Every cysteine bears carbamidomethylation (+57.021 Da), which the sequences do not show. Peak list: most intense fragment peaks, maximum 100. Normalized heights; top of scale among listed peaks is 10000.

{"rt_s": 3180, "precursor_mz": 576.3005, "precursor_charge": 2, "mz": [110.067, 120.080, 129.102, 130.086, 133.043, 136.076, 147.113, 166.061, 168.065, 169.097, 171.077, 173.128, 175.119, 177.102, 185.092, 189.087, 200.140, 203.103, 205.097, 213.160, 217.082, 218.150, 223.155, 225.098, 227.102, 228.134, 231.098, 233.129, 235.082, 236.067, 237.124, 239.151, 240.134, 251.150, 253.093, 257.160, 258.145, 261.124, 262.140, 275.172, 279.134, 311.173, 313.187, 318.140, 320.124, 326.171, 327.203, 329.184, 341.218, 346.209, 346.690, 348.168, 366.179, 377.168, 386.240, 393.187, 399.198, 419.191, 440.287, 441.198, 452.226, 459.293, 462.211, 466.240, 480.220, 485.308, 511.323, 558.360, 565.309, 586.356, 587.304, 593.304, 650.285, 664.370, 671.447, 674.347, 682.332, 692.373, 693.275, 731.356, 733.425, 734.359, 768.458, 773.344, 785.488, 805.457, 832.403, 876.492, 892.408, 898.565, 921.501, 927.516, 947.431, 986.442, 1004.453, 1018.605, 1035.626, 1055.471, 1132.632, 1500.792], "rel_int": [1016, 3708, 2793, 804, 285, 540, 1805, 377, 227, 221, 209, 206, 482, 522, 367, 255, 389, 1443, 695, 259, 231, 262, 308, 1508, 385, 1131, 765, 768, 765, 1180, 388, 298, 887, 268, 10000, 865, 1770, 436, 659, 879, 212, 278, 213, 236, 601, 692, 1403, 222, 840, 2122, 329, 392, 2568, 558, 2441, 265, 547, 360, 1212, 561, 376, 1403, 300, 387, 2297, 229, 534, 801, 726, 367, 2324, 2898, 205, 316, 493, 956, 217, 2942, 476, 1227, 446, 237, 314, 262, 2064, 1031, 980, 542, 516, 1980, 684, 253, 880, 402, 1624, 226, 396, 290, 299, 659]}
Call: TESTFTVPAAK
ID confidence: probable
Runners-up: none close
Modified residues: none; Mass error: -0.5 ppm; Explained intensity: 18%; Residues whose order the peaks leave open: T1-E2, S3-T4, P8-A9
Interpreted peaks: 120.080: Imm-F, 129.102: y1-H2O, 130.086: y1-NH3, 147.113: y1, 200.140: y2-H2O, 203.103: a2, 218.150: y2, 231.098: b2, 386.240: y4, 485.308: y5, 586.356: y6, 733.425: y7, 921.501: y9
Probably co-isolated: DHINIVIAQK, 2+, precursor 575.83. Ions: 253.093: b2, 275.172: y2, 346.209: y3, 366.179: b3, 459.293: y4, 480.220: b4, 558.360: y5, 593.304: b5, 671.447: y6, 692.373: b6, 785.488: y7, 805.457: b7, 876.492: b8, 1035.626: y9

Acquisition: Peptides were produced with trypsin as the protease. Mass spectrometer: Orbitrap Fusion Lumos.